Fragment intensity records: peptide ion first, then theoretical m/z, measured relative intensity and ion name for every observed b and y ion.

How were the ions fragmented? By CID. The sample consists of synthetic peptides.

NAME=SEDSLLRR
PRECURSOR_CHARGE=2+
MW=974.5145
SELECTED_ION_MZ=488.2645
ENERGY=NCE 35
m/z	rel_int (%)	Annotation
175.119	11	y1
217.082	6	b2
279.198	2	y4^2
322.714	100	y5^2
331.220	2	y2
332.109	3	b3
380.227	44	y6^2
401.209	2	b7^2
419.141	2	b4
444.304	5	y3
444.749	5	y7^2
532.225	1	b5
557.388	1	y4
644.420	1	y5
645.309	1	b6
759.447	1	y6
801.410	13	b7
888.490	1	y7

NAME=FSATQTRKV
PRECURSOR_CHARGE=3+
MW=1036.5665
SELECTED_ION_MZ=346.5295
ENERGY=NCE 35
m/z	rel_int (%)	Annotation
118.086	1	y1
201.645	1	y3^2
235.108	17	b2
246.181	1	y2
252.169	1	y4^2
306.145	1	b3
316.198	1	y5^2
366.722	7	y6^2
402.240	100	y7^2
402.282	100	y3
407.193	1	b4
445.756	81	y8^2
460.751	1	b8^2
503.330	1	y4
535.251	1	b5
631.389	1	y5
732.436	1	y6

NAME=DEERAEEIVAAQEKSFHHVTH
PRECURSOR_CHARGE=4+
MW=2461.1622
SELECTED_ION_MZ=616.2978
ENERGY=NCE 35
m/z	rel_int (%)	Annotation
245.077	4	b2
247.130	3	y4^2
257.124	5	y2
259.798	1	y6^3
288.809	1	y7^3
301.132	1	b5^2
315.659	3	y5^2
356.193	6	y3
365.654	1	b6^2
374.119	2	b3
374.521	2	y9^3
389.193	1	y6^2
417.207	1	y10^3
430.175	7	b7^2
432.709	3	y7^2
440.886	8	y11^3
464.565	15	y12^3
486.717	15	b8^2
493.252	8	y4
496.757	7	y8^2
497.588	21	y13^3
530.221	4	b4
533.593	3	b14^3
535.283	9	y14^3
536.251	14	b9^2
561.278	7	y9^2
571.770	6	b10^2
578.297	7	y15^3
601.258	9	b5
607.288	21	b11^2
625.307	3	y10^2
630.311	4	y5
657.313	8	b17^3
660.826	48	y11^2
671.318	2	b12^2
696.344	100	y12^2
703.000	8	b18^3
730.300	8	b6
736.022	9	b19^3
740.038	24	y19^3
745.879	69	y13^2
769.705	29	b20^3
777.379	5	y6
783.052	1	y20^3
799.886	4	b14^2
802.421	11	y14^2
843.402	3	b15^2
859.343	33	b7
864.411	5	y7
866.942	4	y15^2
916.937	3	b16^2
931.463	1	y16^2
972.427	28	b8
985.466	7	b17^2
992.506	2	y8
1045.032	1	y18^2
1071.495	8	b9
1103.530	1	b19^2
1121.549	1	y9
1142.532	2	b10
1213.570	1	b11
1341.628	1	b12
1391.682	1	y12
1470.671	1	b13

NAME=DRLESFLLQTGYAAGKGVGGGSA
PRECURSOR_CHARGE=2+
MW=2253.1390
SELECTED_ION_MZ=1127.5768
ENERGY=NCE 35
m/z	rel_int (%)	Annotation
348.151	2	y5
385.219	2	b3
416.220	1	y11^2
447.220	2	y6
504.241	10	y7
514.262	12	b4
526.262	1	y13^2
601.294	5	b5
630.833	1	b11^2
632.336	9	y8
689.358	25	y9
697.357	1	y16^2
712.364	1	b12^2
748.362	13	b6
760.395	20	y10
783.402	1	b14^2
811.912	1	b15^2
827.433	1	y18^2
831.432	19	y11
861.446	35	b7
875.960	3	b16^2
904.471	21	b17^2
935.471	1	y20^2
954.005	8	b18^2
974.531	51	b8
982.515	6	b19^2
994.495	7	y12
1011.026	2	b20^2
1039.537	6	b21^2
1051.517	22	y13
1070.063	100	y22^2
1083.053	3	b22^2
1102.589	48	b9
1152.564	22	y14
1203.637	21	b10
1260.658	12	b11
1280.623	13	y15
1393.707	17	y16
1423.722	29	b12
1494.759	28	b13
1506.791	6	y17
1565.796	34	b14
1622.817	11	b15
1653.859	2	y18
1740.891	6	y19
1750.912	22	b16
1807.934	2	b17
1869.934	1	y20
1907.002	1	b18
1964.024	1	b19
1983.018	1	y21

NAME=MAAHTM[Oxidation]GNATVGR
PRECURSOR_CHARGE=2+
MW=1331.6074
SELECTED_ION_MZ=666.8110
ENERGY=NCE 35
m/z	rel_int (%)	Annotation
203.085	1	b2
232.140	10	y2
274.122	4	b3
309.172	1	y6^2
330.136	5	b6^2
331.209	9	y3
358.646	1	b7^2
411.181	25	b4
411.200	25	y8^2
432.257	13	y4
501.710	4	b10^2
503.294	10	y5
512.229	29	b5
530.254	100	y10^2
551.244	8	b11^2
565.772	76	y11^2
579.755	7	b12^2
601.291	26	y12^2
617.337	34	y6
659.264	14	b6
674.358	34	y7
716.285	5	b7
821.393	35	y8
830.328	6	b8
901.365	9	b9
922.441	78	y9
1002.413	6	b10
1059.500	8	y10
1101.482	12	b11
1130.537	8	y11
1158.503	4	b12
1201.574	1	y12

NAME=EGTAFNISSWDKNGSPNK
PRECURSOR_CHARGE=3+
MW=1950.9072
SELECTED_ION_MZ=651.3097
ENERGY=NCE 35
m/z	rel_int (%)	Annotation
187.071	1	b2
223.124	1	y4^2
261.156	1	y2
288.119	1	b3
308.656	1	y6^2
358.208	4	y3
359.156	1	b4
372.704	3	y7^2
430.217	4	y8^2
445.241	2	y4
502.262	4	y5
506.225	1	b5
523.257	6	y9^2
566.773	17	y10^2
610.289	49	y11^2
616.305	5	y6
666.831	20	y12^2
668.812	1	b12^2
723.852	86	y13^2
725.833	1	b13^2
733.352	1	b7
744.400	2	y7
754.344	1	b14^2
797.386	100	y14^2
797.860	100	b15^2
820.384	1	b8
832.905	16	y15^2
846.387	1	b16^2
859.427	1	y8
883.429	7	y16^2
903.408	1	b17^2
907.416	1	b9
911.940	2	y17^2
1045.506	1	y9
1093.495	1	b10
1219.570	1	y11

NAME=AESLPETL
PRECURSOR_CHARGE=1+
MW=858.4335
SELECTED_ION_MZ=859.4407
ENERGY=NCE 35
m/z	rel_int (%)	Annotation
288.119	1	b3
362.192	1	y3
401.203	1	b4
459.245	100	y4
498.256	1	b5
572.329	5	y5
627.298	7	b6
659.361	8	y6
728.346	23	b7
788.404	1	y7

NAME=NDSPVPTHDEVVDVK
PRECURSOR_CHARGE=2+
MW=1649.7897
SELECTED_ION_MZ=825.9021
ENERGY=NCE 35
m/z	rel_int (%)	Annotation
246.181	6	y2
317.109	3	b3
361.208	4	y3
402.211	1	y7^2
414.162	3	b4
460.277	3	y4
470.740	1	y8^2
513.230	8	b5
521.264	1	y9^2
546.733	1	b10^2
559.345	4	y5
569.791	26	y10^2
596.267	2	b11^2
610.283	1	b6
619.325	3	y11^2
667.851	24	y12^2
688.388	6	y6
703.315	5	b13^2
711.367	100	y13^2
752.849	2	b14^2
768.881	4	y14^2
803.415	8	y7
848.390	2	b8
940.473	5	y8
963.417	3	b9
1041.521	3	y9
1092.459	3	b10
1138.574	84	y10
1191.528	4	b11
1237.642	2	y11
1290.596	7	b12
1334.695	11	y12
1405.623	27	b13
1421.727	1	y13
1504.691	7	b14
1536.754	1	y14

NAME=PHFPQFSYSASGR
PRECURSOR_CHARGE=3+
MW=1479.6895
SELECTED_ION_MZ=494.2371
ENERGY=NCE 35
m/z	rel_int (%)	Annotation
160.090	1	y3^2
175.119	1	y1
195.608	1	y4^2
232.140	7	y2
235.119	8	b2
239.124	5	y5^2
240.124	1	b4^2
304.153	12	b5^2
319.172	32	y3
320.656	19	y6^2
364.172	14	y7^2
377.687	22	b6^2
382.187	5	b3
390.210	44	y4
421.203	46	b7^2
437.706	15	y8^2
477.242	100	y5
501.736	1	y9^2
502.735	28	b8^2
546.251	54	b9^2
550.262	10	y10^2
581.769	26	b10^2
607.299	21	b5
623.796	7	y11^2
625.285	18	b11^2
692.326	1	y12^2
727.337	22	y7
754.367	16	b6
841.399	18	b7
874.405	5	y8
1002.464	1	y9
1004.462	4	b8

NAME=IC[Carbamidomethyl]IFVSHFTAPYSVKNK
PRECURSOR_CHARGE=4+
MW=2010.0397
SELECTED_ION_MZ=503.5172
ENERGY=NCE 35
m/z	rel_int (%)	Annotation
147.113	1	y1
163.445	1	y4^3
192.455	1	y5^3
195.129	1	y3^2
244.663	2	y4^2
261.156	20	y2
274.122	24	b2
279.161	1	y7^3
288.179	2	y5^2
336.522	1	y9^3
369.711	2	y6^2
387.206	3	b3
389.251	4	y3
418.237	19	y7^2
429.221	5	b7^2
431.231	4	y11^3
460.242	8	y12^3
488.319	7	y4
493.265	10	y13^3
534.274	1	b4
542.288	31	y14^3
575.351	11	y5
577.814	14	y10^2
579.982	100	y15^3
584.304	2	b15^3
588.797	2	b10^2
622.319	2	b16^3
633.326	62	y16^3
633.343	62	b5
637.324	2	b11^2
646.343	5	y11^2
689.859	9	y12^2
720.375	1	b6
738.414	4	y6
739.394	21	y13^2
762.371	1	b13^2
811.905	1	b14^2
812.928	17	y14^2
835.467	5	y7
857.434	1	b7
869.470	1	y15^2
906.504	1	y8
949.485	1	y16^2
1004.502	1	b8
1007.552	1	y9
1154.620	1	y10
1176.587	1	b10

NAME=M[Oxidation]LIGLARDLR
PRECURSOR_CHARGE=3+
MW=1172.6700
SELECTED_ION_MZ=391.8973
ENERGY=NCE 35
m/z	rel_int (%)	Annotation
175.119	4	y1
202.119	1	y3^2
261.127	18	b2
280.169	3	y4^2
288.203	34	y2
315.688	15	y5^2
372.230	10	y6^2
374.211	55	b3
400.741	46	y7^2
403.230	3	y3
431.232	16	b4
443.744	23	b8^2
457.283	100	y8^2
500.286	39	b9^2
513.825	34	y9^2
544.316	4	b5
559.331	3	y4
615.353	1	b6
630.368	1	y5
743.452	1	y6
771.455	1	b7
800.474	1	y7
913.558	1	y8